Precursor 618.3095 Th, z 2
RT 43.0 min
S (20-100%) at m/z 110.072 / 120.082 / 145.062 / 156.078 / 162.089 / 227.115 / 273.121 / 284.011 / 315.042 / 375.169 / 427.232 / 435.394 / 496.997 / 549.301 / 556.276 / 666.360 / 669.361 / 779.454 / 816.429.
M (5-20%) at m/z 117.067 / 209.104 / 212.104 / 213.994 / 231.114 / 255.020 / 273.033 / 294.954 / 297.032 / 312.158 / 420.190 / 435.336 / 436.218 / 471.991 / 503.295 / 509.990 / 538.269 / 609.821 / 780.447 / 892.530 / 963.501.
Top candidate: SGQFFLESIAH
ID confidence: 0.99
Could also be: none in contention
Elemental formula: C57H82N14O17
Monoisotopic mass: 1234.5982 Da
Share of listed intensity explained: 50%
Backbone bonds with an ion: 8 of 10
Protein: DmX-like protein 1 (DMXL1, Q9Y485)
Species: Homo sapiens
Measured neutral mass: 1234.604 Da
Order not fixed by the main ion series: S1-G2, S8-I9
Labelled peaks: 156.078 [y1], 227.115 [y2], 120.082 [immonium F], 273.121 [b3], 816.429 [y7], 145.062 [b2], 669.361 [y6], 110.072 [immonium H], 427.232 [y4], 556.276 [y5], 538.269 [y5-H2O], 963.501 [y8], 117.067 [a2], 209.104 [y2-H2O], 420.190 [b4]

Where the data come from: The sample was obtained from Homo sapiens. Fragmentation was done with HCD.